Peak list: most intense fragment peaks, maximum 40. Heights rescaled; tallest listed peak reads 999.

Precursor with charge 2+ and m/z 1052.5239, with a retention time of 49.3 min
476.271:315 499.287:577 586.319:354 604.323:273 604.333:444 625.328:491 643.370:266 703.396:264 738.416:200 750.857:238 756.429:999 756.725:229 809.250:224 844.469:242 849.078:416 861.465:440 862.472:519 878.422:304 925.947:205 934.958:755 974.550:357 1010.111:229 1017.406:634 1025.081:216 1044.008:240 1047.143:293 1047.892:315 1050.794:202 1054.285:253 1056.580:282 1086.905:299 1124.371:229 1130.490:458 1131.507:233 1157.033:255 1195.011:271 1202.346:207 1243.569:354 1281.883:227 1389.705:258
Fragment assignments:
1017.41	b_10
1130.49	b_11
604.33	y_6
861.47	y_9
974.55	y_10
586.32	y_6-H2O
1243.57	b_12
476.27	y_5
703.40	y_7
1044.01	p-NH3++
Candidate peptides:
1. NQEDDSGSLALLGTVQGSLLS | probable, 90%
Formula: C87H146N24O36; Intensity explained: 28%; Bonds covered: 6 of 20; Source protein: Apolipoprotein C-II (Apoc2, Q05020); Location: 23-43; Protein's organism: Mus musculus; Neutral mass: 2103.033 Da; Residues the ladder does not order: N1-A10, G13-T14, G17-S21

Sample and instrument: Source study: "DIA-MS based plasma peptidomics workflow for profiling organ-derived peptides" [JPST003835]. The sample was prepared from Mus musculus. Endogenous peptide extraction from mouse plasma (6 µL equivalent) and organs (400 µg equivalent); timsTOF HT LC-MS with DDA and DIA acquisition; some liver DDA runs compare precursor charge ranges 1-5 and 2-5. Conditions of this sample: material: plasma; extract: endogenous peptide extract. The samples were not digested with a protease. Measurements were performed with timsTOF HT as the instrument.